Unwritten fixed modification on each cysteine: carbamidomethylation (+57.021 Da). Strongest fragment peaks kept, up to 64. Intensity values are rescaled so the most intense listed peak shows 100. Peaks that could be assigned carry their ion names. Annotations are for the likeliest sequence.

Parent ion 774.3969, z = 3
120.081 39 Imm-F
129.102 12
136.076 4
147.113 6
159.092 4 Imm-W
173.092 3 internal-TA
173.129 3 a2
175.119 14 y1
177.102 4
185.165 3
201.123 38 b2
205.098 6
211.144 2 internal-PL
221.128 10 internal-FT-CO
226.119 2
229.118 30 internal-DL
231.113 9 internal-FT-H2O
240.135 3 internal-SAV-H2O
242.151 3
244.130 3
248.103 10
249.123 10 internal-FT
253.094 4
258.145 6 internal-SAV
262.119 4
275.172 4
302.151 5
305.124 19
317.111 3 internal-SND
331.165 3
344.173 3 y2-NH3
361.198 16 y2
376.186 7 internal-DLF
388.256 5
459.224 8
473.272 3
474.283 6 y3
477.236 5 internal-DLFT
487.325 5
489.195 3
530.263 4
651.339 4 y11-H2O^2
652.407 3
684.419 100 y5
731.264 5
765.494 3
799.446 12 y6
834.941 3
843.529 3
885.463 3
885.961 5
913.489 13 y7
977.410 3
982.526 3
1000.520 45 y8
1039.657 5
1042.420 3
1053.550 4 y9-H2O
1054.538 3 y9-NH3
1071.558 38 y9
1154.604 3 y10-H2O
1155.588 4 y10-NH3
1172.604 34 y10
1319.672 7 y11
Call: SLSAVCRDLFTASNDPLLWR (0.99)
PTMs: only the fixed ones; Chemical formula: C102H161N29O31S; Error: +2.4 ppm; Share of listed intensity explained: 75%; Protein match: F-box only protein 7 (FBXO7, Q9Y3I1); Residues: 354-373; Measured neutral mass: 2320.169 Da

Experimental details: Organism of origin: Homo sapiens. Sample details: clinical group: histologically normal; time: fetal; material: ovary; extract: basic reversed-phase peptide fractionation; method: basic reversed-phase fractionation, LTQ Orbitrap Elite; fraction: 15. Frag. method: HCD.